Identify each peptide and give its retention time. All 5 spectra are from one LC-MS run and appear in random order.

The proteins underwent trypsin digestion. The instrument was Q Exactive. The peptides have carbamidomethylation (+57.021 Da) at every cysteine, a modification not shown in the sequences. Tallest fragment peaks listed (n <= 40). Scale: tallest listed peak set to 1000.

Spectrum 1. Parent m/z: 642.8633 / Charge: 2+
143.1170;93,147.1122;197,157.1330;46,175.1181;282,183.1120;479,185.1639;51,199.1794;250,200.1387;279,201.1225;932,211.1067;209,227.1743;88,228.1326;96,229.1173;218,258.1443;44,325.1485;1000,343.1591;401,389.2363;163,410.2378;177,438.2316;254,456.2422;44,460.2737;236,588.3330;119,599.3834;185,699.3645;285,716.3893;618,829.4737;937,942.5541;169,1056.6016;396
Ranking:
#1 EVNLLQQALEK (confidence 99%)
Peak identities:
- 147.1122: y1
- 199.1794: internal LL-28
- 200.1387: internal NL-28
- 201.1225: a2
- 211.1067: b2-18
- 227.1743: internal LL
- 228.1326: internal NL
- 229.1173: b2
- 258.1443: y2-18
- 325.1485: b3-18
- 343.1591: b3
- 389.2363: y3
- 438.2316: b4-18
- 456.2422: b4
- 460.2737: y4
- 588.3330: y5
- 699.3645: y6-17
- 716.3893: y6
- 829.4737: y7
- 942.5541: y8
- 1056.6016: y9
RT: 57.9 min

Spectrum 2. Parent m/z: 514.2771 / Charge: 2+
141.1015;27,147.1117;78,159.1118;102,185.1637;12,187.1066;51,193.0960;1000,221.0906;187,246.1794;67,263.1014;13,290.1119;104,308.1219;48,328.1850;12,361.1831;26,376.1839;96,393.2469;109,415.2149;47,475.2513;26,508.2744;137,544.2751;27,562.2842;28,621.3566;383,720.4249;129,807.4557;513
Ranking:
#1 GYSVLDFVK (confidence 99%)
Peak identities:
- 147.1117: y1
- 159.1118: internal SV-28
- 187.1066: internal SV
- 193.0960: a2
- 221.0906: b2
- 246.1794: y2
- 263.1014: internal DF
- 290.1119: b3-18
- 308.1219: b3
- 328.1850: internal VLD
- 376.1839: internal LDF
- 393.2469: y3
- 415.2149: internal SVLD
- 475.2513: internal VLDF
- 508.2744: y4
- 621.3566: y5
- 720.4249: y6
- 807.4557: y7
RT: 61.5 min

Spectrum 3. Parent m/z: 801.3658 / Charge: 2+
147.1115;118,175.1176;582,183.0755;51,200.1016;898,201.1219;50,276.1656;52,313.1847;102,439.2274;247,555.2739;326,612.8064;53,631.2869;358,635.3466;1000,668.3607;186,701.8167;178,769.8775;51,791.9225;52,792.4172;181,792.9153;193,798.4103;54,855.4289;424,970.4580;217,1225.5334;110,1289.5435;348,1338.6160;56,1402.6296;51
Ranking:
#1 AQLDGM(ox)DGYPVYTR (confidence 99%)
Peak identities:
- 175.1176: y1
- 183.0755: b2-17
- 200.1016: b2
- 276.1656: y2
- 313.1847: b3
- 439.2274: y3
- 635.3466: y5
- 701.8167: y12^2+
- 798.4103: y6
- 855.4289: y7
- 970.4580: y8
- 1225.5334: y11-64
- 1289.5435: y11
- 1402.6296: y12
RT: 32.9 min

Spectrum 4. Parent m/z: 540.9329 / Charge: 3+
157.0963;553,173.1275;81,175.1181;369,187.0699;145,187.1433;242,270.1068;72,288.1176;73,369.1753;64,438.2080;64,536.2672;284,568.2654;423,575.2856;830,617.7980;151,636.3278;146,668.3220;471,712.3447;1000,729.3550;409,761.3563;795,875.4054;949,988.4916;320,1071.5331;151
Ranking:
#1 VGETVM(ox)IYHSQANR (confidence 99%)
Peak identities:
- 157.0963: b2
- 175.1181: y1
- 187.0699: internal GE
- 270.1068: internal GET-18
- 288.1176: internal GET
- 369.1753: b4-18
- 438.2080: y7^2+
- 536.2672: y9-64^2+
- 568.2654: y9^2+
- 575.2856: y5
- 617.7980: y10^2+
- 636.3278: y11-64^2+
- 668.3220: y11^2+
- 712.3447: y6
- 729.3550: y13-64^2+
- 761.3563: y13^2+
- 875.4054: y7
- 988.4916: y8
- 1071.5331: y9-64
RT: 21.9 min

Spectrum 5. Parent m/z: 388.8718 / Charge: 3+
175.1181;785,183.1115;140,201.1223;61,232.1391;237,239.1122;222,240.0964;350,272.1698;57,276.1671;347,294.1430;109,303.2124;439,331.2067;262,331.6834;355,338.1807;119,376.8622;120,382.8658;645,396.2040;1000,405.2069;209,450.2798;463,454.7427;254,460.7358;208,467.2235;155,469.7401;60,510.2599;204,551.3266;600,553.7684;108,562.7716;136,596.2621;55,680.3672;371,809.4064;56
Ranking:
#1 QQVEETFKR (confidence 99%)
Peak identities:
- 175.1181: y1
- 239.1122: b2-18
- 240.0964: b2-17
- 276.1671: y4^2+
- 303.2124: y2
- 331.6834: y5-18^2+
- 338.1807: b3-18
- 382.8658: p-18^3+
- 396.2040: y6-18^2+
- 405.2069: y6^2+
- 450.2798: y3
- 454.7427: y7^2+
- 467.2235: b4-18
- 510.2599: y8-17^2+
- 551.3266: y4
- 596.2621: b5-18
- 680.3672: y5
- 809.4064: y6
RT: 16.1 min